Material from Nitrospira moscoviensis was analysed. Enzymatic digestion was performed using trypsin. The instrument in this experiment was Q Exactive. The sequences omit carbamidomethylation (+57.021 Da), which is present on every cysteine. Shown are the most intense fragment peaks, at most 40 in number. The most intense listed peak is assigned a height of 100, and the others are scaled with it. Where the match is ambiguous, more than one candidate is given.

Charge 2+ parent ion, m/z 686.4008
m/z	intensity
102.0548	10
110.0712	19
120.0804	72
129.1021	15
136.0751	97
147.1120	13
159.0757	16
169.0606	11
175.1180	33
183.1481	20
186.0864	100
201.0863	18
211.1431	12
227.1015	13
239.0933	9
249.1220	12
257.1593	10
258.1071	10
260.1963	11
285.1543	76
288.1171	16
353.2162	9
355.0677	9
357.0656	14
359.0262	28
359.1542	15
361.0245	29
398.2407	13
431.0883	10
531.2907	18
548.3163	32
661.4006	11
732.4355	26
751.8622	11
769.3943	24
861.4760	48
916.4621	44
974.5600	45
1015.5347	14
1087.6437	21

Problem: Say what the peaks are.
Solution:
102.0548 → imm E
136.0751 → imm Y
169.0606 → b2-NH3+
175.1180 → y1+
183.1481 → LP-CO internal
186.0864 → b2+
201.0863 → EA internal
211.1431 → LP internal
257.1593 → a3+
285.1543 → b3+
398.2407 → b4+
531.2907 → y4-NH3+
548.3163 → y4+
661.4006 → y5+
732.4355 → y6+
861.4760 → y7+
974.5600 → y8+
1087.6437 → y9+

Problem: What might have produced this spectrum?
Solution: ANVLIEALPYIR
Estimated probability: 0.99
Other candidates: none in contention
Probable second peptide in the scan: TGEAVFGYLFNR [z=2] - b2+ 159.0757, b3+ 288.1171, b4+ 359.1542, y6+ 769.3943, y7+ 916.4621, y8+ 1015.5347